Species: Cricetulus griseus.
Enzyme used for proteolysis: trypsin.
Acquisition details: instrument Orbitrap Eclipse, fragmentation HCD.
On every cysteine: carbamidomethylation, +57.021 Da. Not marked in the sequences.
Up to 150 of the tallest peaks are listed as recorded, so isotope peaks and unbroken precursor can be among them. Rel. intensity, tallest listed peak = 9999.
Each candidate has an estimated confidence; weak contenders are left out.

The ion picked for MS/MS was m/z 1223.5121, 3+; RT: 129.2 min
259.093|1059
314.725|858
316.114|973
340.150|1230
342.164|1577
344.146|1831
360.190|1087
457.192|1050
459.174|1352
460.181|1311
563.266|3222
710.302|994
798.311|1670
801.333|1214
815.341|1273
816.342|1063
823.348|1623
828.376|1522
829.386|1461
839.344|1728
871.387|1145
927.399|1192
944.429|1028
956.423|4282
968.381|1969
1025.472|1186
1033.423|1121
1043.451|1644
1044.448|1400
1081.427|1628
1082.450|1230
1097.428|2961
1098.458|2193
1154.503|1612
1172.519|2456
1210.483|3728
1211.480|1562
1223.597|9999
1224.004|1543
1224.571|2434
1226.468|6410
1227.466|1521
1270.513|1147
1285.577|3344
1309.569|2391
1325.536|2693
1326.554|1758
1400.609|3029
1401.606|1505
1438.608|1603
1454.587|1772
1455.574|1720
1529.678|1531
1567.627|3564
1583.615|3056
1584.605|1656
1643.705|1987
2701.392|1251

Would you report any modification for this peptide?
Yes. What should be reported: acetylation on the N-terminus and oxidation on M26.

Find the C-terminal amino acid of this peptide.
That is lysine (K).

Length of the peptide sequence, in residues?
A total of 31 residues.

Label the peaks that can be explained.
  563.266 y5
  710.302 y6 +M(+15.99)
  839.344 y7 +E
  968.381 y8 +E
  1097.428 y9 +E
  1226.468 y10 +E
  1325.536 y11 +V
  1454.587 y12 +E
  1583.615 y13 +E
  342.164 b3 +(+42.01)-ADI
  457.192 b4 +D
  828.376 b7 +NKE
  956.423 b8 +Q
  1043.451 b9 +S
  1172.519 b10 +E
  1285.577 b11 +L
  1400.609 b12 +D
  1643.705 b14 +QD
  1033.423 y9-CH4SO
  1025.472 b9-H2O
  1154.503 b10-H2O
  927.399 b16-H2O++
  259.093 int EE
  316.114 int GEE
  344.146 int DID
  459.174 int DLDD
  829.386 b7 iso1
  1044.448 b9 iso1
  1227.466 y10 iso1
  1401.606 b12 iso1
  1584.605 y13 iso1

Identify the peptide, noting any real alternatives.
(+42.01)-ADIDNKEQSELDQDLDDVEEVEEEEM(+15.99)GEETK - 99%

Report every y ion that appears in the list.
y5, y6, y7, y8, y9, y10, y11, y12 and y13.

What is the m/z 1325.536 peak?
The peak at m/z 1325.536 is y11: the last 11 residues (VEEEEMGEETK), charge 1+.

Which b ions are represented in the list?
b3, b4, b7, b8, b9, b10, b11, b12 and b14.